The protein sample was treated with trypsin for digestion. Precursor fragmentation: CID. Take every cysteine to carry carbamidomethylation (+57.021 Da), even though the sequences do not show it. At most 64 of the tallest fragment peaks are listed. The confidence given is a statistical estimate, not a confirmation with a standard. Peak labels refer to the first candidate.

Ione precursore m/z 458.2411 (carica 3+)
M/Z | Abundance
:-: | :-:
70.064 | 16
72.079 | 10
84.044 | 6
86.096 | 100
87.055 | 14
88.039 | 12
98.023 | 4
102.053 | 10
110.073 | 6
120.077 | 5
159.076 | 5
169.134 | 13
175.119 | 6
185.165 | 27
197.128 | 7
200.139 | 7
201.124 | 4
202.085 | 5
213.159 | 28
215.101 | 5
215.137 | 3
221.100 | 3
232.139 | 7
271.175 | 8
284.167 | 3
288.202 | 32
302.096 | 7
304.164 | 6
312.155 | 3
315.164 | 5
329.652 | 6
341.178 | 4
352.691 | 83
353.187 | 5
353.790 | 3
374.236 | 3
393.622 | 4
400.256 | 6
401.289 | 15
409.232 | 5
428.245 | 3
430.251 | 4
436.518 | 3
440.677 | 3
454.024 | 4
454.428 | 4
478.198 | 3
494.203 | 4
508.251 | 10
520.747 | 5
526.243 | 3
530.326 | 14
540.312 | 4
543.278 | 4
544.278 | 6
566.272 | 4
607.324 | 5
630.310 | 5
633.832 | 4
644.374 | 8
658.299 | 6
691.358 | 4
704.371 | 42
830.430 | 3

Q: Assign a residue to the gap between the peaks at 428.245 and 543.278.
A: The distance between the peaks is 115.033, which fits the residue mass of aspartate (D), 115.027.

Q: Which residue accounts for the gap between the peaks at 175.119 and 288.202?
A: The gap is 113.083, which matches leucine or isoleucine (L/I), residue mass 113.084.

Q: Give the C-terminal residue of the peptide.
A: Arginine, i.e. R.

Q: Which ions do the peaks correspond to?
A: y_1 +R 175.12, y_2 +I 288.20, y_3 +I 401.29, y_4 +E 530.33, y_5 +N 644.37, y_7 +DA 830.43, y_11^2 630.31, b_2 +LS 201.12, b_3 +N 315.16, b_4 +L 428.25, b_5 +D 543.28, b_6 +D 658.30, y_2-17 271.18, b_5-17 526.24, a_4 400.26, internal DDA 302.10, immonium E-18 84.04, immonium L/I 86.10, immonium N 87.06, immonium D 88.04, immonium E 102.05

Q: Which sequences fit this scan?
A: LSNLDDANEIIR, probability 99%

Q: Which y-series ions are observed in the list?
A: y1, y2, y3, y4, y5, y7 and y11.